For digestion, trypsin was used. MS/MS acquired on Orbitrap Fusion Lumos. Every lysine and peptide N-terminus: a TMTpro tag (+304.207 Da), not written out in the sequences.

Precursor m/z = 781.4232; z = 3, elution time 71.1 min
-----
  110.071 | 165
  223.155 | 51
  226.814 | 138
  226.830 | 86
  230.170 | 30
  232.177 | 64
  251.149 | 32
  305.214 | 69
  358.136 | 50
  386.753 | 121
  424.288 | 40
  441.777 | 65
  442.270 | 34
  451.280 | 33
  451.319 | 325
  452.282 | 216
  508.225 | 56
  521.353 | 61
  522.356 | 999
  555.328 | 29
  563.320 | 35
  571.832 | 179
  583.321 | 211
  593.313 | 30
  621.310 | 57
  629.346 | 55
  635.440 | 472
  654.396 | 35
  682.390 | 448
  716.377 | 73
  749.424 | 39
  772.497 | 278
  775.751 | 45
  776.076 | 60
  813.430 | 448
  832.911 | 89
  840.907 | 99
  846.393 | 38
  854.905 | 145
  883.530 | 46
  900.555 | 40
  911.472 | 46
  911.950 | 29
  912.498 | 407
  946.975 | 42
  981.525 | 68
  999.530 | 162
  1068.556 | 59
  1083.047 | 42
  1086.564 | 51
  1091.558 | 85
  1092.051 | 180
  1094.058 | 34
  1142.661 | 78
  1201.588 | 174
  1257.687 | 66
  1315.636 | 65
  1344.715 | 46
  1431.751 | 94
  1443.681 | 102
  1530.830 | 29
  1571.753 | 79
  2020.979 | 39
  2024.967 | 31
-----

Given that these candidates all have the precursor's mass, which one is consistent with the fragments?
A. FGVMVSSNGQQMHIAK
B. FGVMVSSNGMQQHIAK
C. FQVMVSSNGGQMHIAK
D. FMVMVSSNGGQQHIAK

(D)
b and y ion matches: 6 for A, 7 for B, 6 for C and 15 for D.

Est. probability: 0.99
Ion assignments:
imm(H) 110.07
internal HI-CO 223.16
internal HI 251.15
intact tag 305.21
y4++ 386.75
a1 424.29
y5-NH3++ 442.27
y1 451.32
b1 452.28
y2 522.36
a2 555.33
y8-NH3++ 563.32
y8++ 571.83
b2 583.32
y3 635.44
a3 654.40
b3 682.39
y4 772.50
precursor-NH3+++ 775.75
b4 813.43
y5-NH3 883.53
y5 900.56
b5 912.50
b6-H2O 981.53
b6 999.53
b7-H2O 1068.56
b7 1086.56
y8 1142.66